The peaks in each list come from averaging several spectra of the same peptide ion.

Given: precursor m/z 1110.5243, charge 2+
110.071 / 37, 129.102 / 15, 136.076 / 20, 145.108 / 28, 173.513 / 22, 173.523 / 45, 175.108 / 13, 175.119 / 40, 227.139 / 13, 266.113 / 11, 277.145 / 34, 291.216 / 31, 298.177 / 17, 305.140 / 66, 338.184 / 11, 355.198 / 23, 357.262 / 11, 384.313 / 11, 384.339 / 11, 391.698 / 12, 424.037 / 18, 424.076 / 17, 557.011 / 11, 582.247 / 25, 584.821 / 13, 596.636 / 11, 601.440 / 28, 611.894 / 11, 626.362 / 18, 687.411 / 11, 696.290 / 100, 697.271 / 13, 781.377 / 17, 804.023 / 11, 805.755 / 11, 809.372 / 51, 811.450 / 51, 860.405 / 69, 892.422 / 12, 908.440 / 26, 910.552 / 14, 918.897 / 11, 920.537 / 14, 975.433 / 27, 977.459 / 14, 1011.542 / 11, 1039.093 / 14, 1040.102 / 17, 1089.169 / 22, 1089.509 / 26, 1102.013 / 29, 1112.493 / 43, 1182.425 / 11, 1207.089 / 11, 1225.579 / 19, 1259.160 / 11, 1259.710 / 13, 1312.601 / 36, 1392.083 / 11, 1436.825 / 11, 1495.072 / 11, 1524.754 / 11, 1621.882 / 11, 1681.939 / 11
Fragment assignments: 696.290 b5, 860.405 y6, 305.140 b1, 809.372 b6, 1112.493 y8, 175.119 y1, 110.071 immonium H, 1312.601 y10, 277.145 a1, 1102.013 precursor-NH3^2, 145.108 whole tag, 975.433 y7, 908.440 b7, 582.247 b4, 136.076 immonium Y, 1225.579 y9, 781.377 a6, 977.459 b8-H2O, 1524.754 y12, 338.184 y2
Best hit: [iTRAQ4plex]-C[Carbamidomethyl]YGGNLVSIHDFNFNYR
ID confidence: very strong, 99%
Molecular formula: C97[13C]3H142N27[15N]O28S | Theoretical neutral mass: 2219.0340 Da | Matched intensity: 50% | Bond coverage: 11 of 16

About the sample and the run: Species: Plasmodium falciparum. The fragmentation method was HCD.